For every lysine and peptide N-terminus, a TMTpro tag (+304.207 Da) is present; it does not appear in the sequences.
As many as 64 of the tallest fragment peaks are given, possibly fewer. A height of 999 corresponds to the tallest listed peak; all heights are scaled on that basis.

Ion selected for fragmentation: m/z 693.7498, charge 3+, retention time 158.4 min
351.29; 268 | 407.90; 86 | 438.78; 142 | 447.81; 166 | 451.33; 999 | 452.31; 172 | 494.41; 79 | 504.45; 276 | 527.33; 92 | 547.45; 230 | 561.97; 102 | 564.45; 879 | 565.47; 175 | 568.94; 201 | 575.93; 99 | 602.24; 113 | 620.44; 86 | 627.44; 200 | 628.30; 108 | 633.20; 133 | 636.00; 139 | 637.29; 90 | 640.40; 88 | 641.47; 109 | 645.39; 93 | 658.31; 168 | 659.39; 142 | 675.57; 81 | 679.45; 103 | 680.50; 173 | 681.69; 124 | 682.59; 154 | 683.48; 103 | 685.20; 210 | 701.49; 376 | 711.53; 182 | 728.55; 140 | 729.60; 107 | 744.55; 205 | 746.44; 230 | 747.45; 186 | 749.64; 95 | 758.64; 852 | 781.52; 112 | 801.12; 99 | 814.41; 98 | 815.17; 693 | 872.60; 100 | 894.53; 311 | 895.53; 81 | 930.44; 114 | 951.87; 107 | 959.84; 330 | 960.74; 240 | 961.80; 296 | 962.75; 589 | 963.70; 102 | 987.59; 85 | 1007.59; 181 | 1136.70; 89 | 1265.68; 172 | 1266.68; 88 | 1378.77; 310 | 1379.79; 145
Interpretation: FLDTLLEELHLK
Confidence: confident, 99%
Modified residues: only the fixed ones
Chemical formula: C85[13C]14H161N17[15N]4O26
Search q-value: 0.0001
Species: Homo sapiens
Precursor neutral mass: 2078.228 Da
Residues the ladder does not order: F1-D3
Peaks accounted for: 451.33 [y1] | 564.45 [y2] | 701.49 [y3] | 351.29 [y3^2] | 407.90 [y4^2] | 680.50 [b3] | 781.52 [b4] | 894.53 [b5] | 1007.59 [b6] | 504.45 [b6^2] | 1136.70 [b7] | 568.94 [b7^2] | 1265.68 [b8] | 1378.77 [b9] | 758.64 [b10^2] | 815.17 [b11^2] | 547.45 [y2-NH3 or b2-H2O] | 895.53 [b5 13C] | 1266.68 [b8 13C] | 1379.79 [b9 13C]

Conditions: Sample from Homo sapiens. HEK293T cells were subjected to Torin1 treatment or withdrawal of single amino acids, and newly synthesized proteins were labelled with azidohomoalanine, enriched on streptavidin and quantified by TMTpro 16plex. The sample: strain: HEK293T; material: cultured cells; extract: AHA-labelled newly synthesized proteins, streptavidin enrichment. The digestion used trypsin. Acquisition: CID on Orbitrap Fusion Lumos. Fragment tolerance: 0.5 m/z.